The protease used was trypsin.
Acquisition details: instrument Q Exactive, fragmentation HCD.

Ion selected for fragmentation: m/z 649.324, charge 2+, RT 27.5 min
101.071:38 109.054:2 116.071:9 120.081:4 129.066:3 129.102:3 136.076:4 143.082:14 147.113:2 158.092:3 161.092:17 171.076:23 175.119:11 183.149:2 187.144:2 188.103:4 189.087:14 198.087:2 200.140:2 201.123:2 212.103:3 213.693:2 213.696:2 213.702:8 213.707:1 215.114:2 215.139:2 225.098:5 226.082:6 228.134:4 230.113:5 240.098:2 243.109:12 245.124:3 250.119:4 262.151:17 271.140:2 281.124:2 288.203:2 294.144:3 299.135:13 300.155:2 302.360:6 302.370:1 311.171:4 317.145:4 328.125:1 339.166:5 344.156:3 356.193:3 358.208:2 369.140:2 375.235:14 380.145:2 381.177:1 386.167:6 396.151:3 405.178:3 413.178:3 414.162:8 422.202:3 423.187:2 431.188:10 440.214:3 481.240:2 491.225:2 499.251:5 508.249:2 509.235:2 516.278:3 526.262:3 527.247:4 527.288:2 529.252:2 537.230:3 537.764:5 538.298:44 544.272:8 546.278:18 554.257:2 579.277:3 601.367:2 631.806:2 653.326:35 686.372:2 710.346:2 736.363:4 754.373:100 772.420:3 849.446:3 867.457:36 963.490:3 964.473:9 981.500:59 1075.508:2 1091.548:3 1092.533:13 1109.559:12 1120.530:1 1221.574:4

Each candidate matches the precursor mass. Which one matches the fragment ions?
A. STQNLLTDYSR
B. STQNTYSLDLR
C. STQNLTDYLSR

Option C, STQNLTDYLSR.

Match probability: 0.99
Marked peaks: Imm-Q at 101.071, Imm-Y at 136.076, y1-NH3 at 158.092, a2 at 161.092, b2-H2O at 171.076, y1 at 175.119, internal LT-CO at 187.144, b2 at 189.087, internal NL-CO at 200.140, internal LS at 201.123, internal TQ-H2O at 212.103, internal QN-CO at 215.114, internal LT at 215.139, internal NL at 228.134, internal TQ at 230.113, internal QN at 243.109, y2-NH3 at 245.124, y2 at 262.151, b3-H2O at 299.135, b3 at 317.145, internal TQN at 344.156, internal QNL at 356.193, y3-NH3 at 358.208, y3 at 375.235, internal TDY at 380.145, b4-H2O at 413.178, b4-NH3 at 414.162, b4 at 431.188, a5 at 516.278, b5-H2O at 526.262, b5-NH3 at 527.247, y4 at 538.298, b5 at 544.272, y9-H2O(2+) at 546.278, y5 at 653.326, y6-H2O at 736.363, y6 at 754.373, y7-H2O at 849.446, y7 at 867.457, y8-H2O at 963.490, y8-NH3 at 964.473, y8 at 981.500, y9-H2O at 1091.548, y9-NH3 at 1092.533, y9 at 1109.559